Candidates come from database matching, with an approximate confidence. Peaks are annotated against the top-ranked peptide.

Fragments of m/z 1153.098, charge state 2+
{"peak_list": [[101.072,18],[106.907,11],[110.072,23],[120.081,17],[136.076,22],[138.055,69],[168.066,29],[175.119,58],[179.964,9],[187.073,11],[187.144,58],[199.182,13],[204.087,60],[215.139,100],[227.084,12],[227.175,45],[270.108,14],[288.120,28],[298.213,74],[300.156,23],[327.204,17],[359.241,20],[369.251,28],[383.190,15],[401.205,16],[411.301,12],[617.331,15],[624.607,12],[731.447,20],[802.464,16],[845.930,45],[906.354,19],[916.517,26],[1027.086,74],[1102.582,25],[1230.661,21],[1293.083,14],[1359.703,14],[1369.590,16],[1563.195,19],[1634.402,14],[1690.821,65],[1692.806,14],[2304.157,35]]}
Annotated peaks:
y(1): 175.119
y(3): 359.241
y(7): 731.447
y(9): 916.517
y(11): 1230.661
y(12): 1359.703
y(15)++: 845.930
b(2): 215.139
a(2): 187.144
internal GET-H2O: 270.108
internal GET: 288.120
internal LGE: 300.156
internal LAAL: 369.251
internal LGET: 401.205
imm. Q: 101.072
imm. F: 120.081
What it could be:
1. TLLGETPSFEQWNASTLAALR, probability 99%
Intensity explained: 40%
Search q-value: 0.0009
Protein: Flagellar Member 4 (Tb08.6H23.220, Q57U50)
Position in protein: 175-195
Organism: Trypanosoma brucei
Measured neutral mass: 2304.181 Da

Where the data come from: Organism of origin: Trypanosoma brucei. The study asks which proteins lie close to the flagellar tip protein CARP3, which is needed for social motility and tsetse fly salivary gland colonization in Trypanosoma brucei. Recorded for this sample: material: cells; time: bloodstream form. The digest was prepared with trypsin. Acquired on Q Exactive. Where isotope peaks gave a fragment's charge, it was converted to its singly charged m/z.